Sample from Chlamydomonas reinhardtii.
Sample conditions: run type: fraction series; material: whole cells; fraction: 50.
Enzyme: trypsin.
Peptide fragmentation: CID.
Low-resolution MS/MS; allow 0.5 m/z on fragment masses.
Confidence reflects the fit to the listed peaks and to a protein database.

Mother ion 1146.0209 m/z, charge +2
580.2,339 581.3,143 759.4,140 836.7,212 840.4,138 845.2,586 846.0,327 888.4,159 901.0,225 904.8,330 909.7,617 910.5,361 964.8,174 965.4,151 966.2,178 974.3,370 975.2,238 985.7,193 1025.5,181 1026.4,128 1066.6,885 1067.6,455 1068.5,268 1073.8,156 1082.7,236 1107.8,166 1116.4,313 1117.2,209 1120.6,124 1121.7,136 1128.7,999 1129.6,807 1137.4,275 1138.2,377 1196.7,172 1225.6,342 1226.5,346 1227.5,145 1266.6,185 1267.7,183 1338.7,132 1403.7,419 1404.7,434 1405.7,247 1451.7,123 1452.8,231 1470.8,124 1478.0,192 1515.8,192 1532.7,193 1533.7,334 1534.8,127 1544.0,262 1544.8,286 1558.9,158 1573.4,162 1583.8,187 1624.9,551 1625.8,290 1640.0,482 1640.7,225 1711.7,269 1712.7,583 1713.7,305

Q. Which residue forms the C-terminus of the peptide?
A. It is arginine (R).

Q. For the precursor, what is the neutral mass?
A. Multiplying (m/z − 1.00728) by 2 gives a neutral mass of 2290.027 Da.

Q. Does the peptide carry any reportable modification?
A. The answer is no.

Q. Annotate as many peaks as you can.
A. y4 at 580.2; y6 at 840.4; y8 at 1066.6; y10 at 1266.6; y11 at 1403.7; y12 at 1532.7; y13(2+) at 845.2; y14(2+) at 909.7; y15(2+) at 974.3; b7 at 759.4; b8 at 888.4; b9 at 1025.5; b11 at 1225.6; b12 at 1338.7; b13 at 1451.7; b15 at 1711.7; y12-NH3 at 1515.8; y4 13C at 581.3; b9 13C at 1026.4; y8 13C at 1067.6; y10 13C at 1267.7; y11 13C at 1404.7

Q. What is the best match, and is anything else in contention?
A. AGSEEEREHAELLMEYQNR (firm, 99%)

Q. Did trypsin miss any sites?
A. After R7; 1 in total.